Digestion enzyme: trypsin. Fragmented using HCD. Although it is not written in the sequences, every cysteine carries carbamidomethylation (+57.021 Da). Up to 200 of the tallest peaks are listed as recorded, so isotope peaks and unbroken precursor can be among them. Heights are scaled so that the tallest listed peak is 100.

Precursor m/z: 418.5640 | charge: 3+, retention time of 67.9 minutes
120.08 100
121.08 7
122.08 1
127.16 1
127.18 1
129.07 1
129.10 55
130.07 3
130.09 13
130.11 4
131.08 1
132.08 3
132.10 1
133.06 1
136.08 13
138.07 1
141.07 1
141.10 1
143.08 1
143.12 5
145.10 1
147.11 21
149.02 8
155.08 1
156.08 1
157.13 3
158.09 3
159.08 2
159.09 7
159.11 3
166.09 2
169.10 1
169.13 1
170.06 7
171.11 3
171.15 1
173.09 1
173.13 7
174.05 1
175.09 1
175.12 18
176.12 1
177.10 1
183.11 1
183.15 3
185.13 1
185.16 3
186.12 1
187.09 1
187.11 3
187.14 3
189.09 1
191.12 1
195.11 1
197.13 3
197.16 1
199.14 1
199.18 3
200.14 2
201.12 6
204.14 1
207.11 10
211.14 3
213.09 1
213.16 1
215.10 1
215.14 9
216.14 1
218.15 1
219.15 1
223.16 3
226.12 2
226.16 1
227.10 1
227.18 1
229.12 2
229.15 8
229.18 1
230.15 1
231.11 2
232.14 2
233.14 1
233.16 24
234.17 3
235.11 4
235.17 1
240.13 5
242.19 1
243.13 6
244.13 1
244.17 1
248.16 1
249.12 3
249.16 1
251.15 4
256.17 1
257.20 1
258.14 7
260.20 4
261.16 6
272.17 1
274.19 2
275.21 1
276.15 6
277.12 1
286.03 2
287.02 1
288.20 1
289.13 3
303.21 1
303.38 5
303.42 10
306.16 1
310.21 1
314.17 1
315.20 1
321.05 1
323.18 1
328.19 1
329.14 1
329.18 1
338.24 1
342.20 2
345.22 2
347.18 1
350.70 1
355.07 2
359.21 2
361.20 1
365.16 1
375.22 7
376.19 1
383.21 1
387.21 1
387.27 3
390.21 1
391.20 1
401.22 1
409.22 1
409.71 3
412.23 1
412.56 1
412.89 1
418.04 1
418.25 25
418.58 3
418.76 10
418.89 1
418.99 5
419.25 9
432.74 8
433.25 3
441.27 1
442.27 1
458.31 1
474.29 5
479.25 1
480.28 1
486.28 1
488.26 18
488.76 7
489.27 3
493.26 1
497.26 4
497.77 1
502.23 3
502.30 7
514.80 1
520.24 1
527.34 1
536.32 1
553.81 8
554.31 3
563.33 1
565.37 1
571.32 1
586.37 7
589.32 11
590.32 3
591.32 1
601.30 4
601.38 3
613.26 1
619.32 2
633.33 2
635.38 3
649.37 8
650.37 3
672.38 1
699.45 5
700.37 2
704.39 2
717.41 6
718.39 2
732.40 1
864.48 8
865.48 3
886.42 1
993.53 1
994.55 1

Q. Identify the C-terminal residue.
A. Lysine, written K.

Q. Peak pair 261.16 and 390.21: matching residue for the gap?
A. For a gap of 129.05, the match is glutamate (E), with residue mass 129.04.

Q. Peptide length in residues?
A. Number of residues: 10.

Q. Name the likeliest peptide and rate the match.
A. FLEFKDVVEK - 0.99

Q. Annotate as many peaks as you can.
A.
120.08 Imm-F
121.08 Imm-F 13C
129.10 y1-H2O
130.09 y1-NH3
130.11 y1-H2O 13C
147.11 y1
171.15 VV-CO internal
187.11 DV-CO internal
199.14 VV internal
201.12 VE-CO internal
215.10 DV internal
215.14 LE-CO internal
229.12 VE internal
233.16 a2
234.17 a2 13C
235.17 a2 13C2
243.13 LE internal
249.12 EF-CO internal
258.14 y2-H2O
261.16 b2
276.15 y2
277.12 EF internal
314.17 DVV internal
350.70 y6-NH3²⁺
359.21 y6²⁺
375.22 y3
390.21 b3
391.20 FKD internal
412.56 parent-H2O³⁺
412.89 parent-H2O³⁺ 13C
432.74 y7²⁺
433.25 y7²⁺ 13C
474.29 y4
488.26 y8-H2O²⁺
488.76 y8-H2O²⁺ 13C
497.26 y8²⁺
520.24 EFKD internal
553.81 y9²⁺
554.31 y9²⁺ 13C
589.32 y5
590.32 y5 13C
717.41 y6
864.48 y7
865.48 y7 13C
993.53 y8

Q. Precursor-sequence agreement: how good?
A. The calculated m/z equals 418.5641; accordingly, the error equals -0.1 ppm.